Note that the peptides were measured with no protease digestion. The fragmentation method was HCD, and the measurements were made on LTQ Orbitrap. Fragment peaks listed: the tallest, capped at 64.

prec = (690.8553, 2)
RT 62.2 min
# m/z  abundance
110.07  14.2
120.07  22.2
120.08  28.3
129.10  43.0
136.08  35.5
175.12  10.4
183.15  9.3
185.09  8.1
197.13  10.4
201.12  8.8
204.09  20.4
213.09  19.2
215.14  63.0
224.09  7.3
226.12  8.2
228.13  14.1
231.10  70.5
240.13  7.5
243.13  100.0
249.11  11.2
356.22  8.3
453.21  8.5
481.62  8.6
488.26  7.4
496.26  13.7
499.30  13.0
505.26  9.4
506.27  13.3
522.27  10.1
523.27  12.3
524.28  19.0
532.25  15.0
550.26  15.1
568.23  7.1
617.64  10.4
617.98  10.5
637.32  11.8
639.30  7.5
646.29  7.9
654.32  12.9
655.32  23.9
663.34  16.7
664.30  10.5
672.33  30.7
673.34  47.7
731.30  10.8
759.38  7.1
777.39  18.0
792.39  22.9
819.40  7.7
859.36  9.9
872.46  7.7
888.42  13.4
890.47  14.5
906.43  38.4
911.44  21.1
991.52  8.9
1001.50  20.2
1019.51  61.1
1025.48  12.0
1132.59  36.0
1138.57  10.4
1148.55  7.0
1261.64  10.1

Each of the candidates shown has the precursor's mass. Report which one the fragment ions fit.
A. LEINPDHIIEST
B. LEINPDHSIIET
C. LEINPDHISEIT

(B)

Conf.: very high, 99%
Interpreted peaks: b2 (243.13), y2-H2O (231.10), a2 (215.14), b9 (1019.51), b8 (906.43), b10 (1132.59), y1 (120.07), y8 (911.44), b9-H2O (1001.50), internal PD (213.09), internal PDHSII (663.34), internal PDHSI (550.26), H immonium (110.07), internal IN (228.13), b8-H2O (888.42), y9 (1025.48), y2 (249.11), y10 (1138.57), b11 (1261.64), a9 (991.52), internal SI (201.12), internal DHSI (453.21), b3 (356.22), internal PD-CO (185.09), b7 (819.40)